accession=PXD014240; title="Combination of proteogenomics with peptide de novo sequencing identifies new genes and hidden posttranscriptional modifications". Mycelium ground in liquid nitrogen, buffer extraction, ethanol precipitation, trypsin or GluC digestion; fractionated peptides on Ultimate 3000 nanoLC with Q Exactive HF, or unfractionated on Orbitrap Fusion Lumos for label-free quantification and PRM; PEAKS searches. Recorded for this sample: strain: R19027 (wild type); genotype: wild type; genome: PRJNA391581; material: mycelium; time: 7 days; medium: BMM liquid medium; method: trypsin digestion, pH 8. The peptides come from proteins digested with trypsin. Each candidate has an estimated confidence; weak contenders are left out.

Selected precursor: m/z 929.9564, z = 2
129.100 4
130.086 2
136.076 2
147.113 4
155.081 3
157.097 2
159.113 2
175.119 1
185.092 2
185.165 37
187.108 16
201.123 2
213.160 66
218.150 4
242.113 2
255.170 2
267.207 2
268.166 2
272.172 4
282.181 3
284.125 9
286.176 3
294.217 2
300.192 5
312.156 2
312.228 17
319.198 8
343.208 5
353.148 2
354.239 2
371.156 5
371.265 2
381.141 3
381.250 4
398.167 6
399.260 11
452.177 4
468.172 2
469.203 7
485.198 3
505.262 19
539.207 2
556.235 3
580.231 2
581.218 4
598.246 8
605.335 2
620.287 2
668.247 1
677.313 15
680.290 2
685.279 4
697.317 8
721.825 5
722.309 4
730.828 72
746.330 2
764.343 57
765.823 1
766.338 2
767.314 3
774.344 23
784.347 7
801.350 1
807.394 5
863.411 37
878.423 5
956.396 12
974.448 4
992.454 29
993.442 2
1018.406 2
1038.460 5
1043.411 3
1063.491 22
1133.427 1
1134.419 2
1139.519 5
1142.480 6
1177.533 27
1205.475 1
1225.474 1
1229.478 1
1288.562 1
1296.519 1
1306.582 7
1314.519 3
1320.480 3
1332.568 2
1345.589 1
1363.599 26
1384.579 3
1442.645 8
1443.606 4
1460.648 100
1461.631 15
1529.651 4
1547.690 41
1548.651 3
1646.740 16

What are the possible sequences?
LVVSPGENAEVSGDGETAK - 0.99

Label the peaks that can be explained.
{"y1-NH3": 130.09, "y1": 147.11, "int(PG)": 155.08, "int(SP-CO)": 157.10, "int(VS-CO)": 159.11, "int(SP)": 185.09, "a2": 185.17, "int(VS)": 187.11, "y2-NH3": 201.12, "b2": 213.16, "y2": 218.15, "int(SPG)": 242.11, "int(VVS-H2O)": 268.17, "int(PGE)": 284.13, "int(VVS)": 286.18, "b3-H2O": 294.22, "b3": 312.23, "y3": 319.20, "int(SPGE)": 371.16, "a4": 371.27, "b4-H2O": 381.25, "int(PGEN)": 398.17, "b4": 399.26, "int(PGENA)": 469.20, "y5": 505.26, "int(PGENAE)": 598.25, "y6": 620.29, "y7": 677.31, "y15-H2O++": 721.83, "y15-NH3++": 722.31, "y15++": 730.83, "y8-H2O": 746.33, "y8": 764.34, "y16++": 774.34, "y9": 863.41, "y10-H2O": 974.45, "y10": 992.45, "y11": 1063.49, "y12": 1177.53, "y13-H2O": 1288.56, "y13": 1306.58, "y14-H2O": 1345.59, "y14": 1363.60, "y15-H2O": 1442.65, "y15": 1460.65, "y16": 1547.69, "y17": 1646.74}

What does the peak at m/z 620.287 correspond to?
mz=620.287; ion=y6; description=the last 6 residues (DGETAK), charge 1+

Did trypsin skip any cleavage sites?
No missed cleavages.

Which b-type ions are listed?
b2, b3 and b4.